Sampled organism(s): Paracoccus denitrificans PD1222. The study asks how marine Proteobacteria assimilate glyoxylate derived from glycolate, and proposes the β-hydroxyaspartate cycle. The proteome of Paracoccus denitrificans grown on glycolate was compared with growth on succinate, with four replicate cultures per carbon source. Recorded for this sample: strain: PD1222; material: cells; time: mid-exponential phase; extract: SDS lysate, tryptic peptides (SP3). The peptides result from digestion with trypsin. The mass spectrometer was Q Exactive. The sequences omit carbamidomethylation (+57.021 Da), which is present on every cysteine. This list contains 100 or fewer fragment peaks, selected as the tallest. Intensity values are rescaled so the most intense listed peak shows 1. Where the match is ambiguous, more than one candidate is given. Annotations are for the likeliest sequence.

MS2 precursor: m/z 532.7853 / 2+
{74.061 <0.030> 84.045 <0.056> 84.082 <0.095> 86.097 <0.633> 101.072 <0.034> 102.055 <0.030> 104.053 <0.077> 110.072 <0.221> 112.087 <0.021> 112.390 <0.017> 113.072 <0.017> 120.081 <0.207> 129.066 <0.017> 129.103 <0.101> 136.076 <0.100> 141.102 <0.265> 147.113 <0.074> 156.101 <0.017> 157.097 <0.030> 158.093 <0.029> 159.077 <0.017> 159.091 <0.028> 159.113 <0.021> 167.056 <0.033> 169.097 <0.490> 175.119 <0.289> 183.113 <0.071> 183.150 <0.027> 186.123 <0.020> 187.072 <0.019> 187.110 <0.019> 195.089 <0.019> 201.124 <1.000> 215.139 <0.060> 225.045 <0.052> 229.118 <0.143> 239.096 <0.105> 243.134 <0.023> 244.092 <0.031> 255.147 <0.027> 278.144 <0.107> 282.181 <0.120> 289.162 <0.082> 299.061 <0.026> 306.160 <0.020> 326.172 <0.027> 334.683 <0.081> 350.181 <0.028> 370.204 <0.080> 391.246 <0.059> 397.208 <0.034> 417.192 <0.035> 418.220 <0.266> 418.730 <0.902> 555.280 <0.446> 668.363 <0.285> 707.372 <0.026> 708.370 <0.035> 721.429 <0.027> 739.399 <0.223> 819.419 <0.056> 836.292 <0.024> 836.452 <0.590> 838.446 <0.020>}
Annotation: y1+ +R 175.12, y3+ +GW 418.22, y4+ +H 555.28, y4++ 278.14, y5+ +L 668.36, y5++ 334.68, y6+ +A 739.40, y6++ 370.20, y7+ +P 836.45, y7++ 418.73, b2+ +DL 229.12, b3+ +P 326.17, b4+ +A 397.21, y1-NH3+ 158.09, y7-NH3+ 819.42, a2+ 201.12, int(PA-CO) 141.10, int(PA) 169.10, int(HG) 195.09, int(LPA) 282.18, imm(L/I) 86.10, imm(H) 110.07, imm(R-NH3) 112.09, imm(W) 159.09
Possible identities:
1. DLPALHGWR - near certain
Precursor error: -0.2 ppm
Intensity explained: 78%
Backbone bonds with an ion: 6 of 8
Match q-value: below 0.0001
Protein match: Ribonuclease D (rnd, A1B391)
Position in protein: 362-370
Species: Paracoccus denitrificans
Observed mass: 1063.556 Da
Order taken from the database: D1-L2, G7-W8